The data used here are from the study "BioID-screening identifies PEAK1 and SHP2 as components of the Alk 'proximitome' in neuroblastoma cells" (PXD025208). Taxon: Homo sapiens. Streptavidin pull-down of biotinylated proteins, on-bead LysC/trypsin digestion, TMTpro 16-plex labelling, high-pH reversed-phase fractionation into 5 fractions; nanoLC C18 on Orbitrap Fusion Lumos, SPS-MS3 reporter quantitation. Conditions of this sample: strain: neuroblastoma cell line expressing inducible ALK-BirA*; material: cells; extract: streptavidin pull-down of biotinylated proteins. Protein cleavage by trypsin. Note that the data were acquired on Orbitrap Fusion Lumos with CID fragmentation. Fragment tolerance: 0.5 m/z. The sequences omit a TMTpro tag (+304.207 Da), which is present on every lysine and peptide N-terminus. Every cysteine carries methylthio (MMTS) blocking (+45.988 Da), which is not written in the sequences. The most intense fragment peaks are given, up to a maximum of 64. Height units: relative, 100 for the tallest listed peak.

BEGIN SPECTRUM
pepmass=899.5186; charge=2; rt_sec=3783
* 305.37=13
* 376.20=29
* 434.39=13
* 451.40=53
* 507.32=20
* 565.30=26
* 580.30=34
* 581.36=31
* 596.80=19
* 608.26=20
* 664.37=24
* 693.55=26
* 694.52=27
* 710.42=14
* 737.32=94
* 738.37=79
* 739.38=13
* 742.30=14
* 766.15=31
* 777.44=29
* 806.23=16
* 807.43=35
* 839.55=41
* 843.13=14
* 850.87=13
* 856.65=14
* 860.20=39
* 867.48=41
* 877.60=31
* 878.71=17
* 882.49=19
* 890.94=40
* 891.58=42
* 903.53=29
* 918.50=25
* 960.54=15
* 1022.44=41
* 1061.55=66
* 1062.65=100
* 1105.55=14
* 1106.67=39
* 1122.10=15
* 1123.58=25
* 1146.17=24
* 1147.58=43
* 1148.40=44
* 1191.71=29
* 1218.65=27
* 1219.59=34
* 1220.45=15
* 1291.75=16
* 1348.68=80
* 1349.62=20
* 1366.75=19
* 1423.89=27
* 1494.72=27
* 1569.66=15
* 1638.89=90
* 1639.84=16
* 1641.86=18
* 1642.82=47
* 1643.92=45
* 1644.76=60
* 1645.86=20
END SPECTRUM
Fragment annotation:
| m/z | ion |
|---|---|
| 376.20 | b_1 |
| 434.39 | y_1-NH3 |
| 451.40 | y_1 |
| 507.32 | b_2 |
| 580.30 | y_2 or a_3 |
| 608.26 | b_3 |
| 693.55 | y_3 |
| 737.32 | b_4 |
| 806.23 | y_4 |
| 877.60 | y_5 |
| 878.71 | y_5 13C |
| 903.53 | b_6-H2O |
| 1061.55 | y_7 |
| 1105.55 | b_8 |
| 1218.65 | b_9 |
| 1291.75 | y_9 |
Shortlist:
* AMTEPSALIEK (0.99)
Chemical formula: C67[13C]14H138N14[15N]4O24S
Calculated mass: 1797.0203 Da
Matched intensity: 25%
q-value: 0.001
Protein's organism: Homo sapiens
Residues the ladder does not order: P5-S6